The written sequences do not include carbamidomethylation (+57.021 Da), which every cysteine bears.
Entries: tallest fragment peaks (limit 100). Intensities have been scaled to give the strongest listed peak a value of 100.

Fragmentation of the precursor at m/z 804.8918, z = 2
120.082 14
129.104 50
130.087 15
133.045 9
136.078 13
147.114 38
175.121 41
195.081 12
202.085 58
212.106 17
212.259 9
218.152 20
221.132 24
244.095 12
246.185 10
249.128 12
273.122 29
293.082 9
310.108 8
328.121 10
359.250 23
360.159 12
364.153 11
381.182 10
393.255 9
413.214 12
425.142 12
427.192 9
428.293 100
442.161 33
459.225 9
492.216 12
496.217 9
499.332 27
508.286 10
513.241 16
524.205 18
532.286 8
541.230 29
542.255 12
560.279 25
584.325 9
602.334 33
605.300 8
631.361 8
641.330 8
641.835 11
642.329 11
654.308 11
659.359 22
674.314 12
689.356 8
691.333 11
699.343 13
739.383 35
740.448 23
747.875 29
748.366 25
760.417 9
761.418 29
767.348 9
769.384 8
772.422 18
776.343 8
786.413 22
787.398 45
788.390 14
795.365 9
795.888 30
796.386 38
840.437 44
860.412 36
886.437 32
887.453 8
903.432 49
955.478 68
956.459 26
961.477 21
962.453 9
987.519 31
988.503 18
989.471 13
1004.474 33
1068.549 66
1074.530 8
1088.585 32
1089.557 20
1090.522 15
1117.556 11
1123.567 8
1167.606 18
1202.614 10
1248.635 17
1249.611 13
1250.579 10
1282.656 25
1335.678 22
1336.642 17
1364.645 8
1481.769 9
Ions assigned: 175.121: y1, 691.333: y5, 903.432: y7, 1004.474: y8, 1117.556: y9, 249.128: b2, 364.153: b3, 492.216: b4, 605.300: b5, 674.314: y5-NH3, 221.132: a2, 795.888: prec-H2O++, 796.386: prec-NH3++, 120.082: Imm-F
Peptide candidates: {"TFDQLTPDESK(carb)ER": "40%"}
Neutral mass: 1607.769 Da

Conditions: The biological source of the sample is Homo sapiens. Conditions of this sample: strain: HK-2; material: cells; treatment: sodium oxalate. The protease used was trypsin. Mass spectrometer: Q Exactive. Fragmentation method: HCD.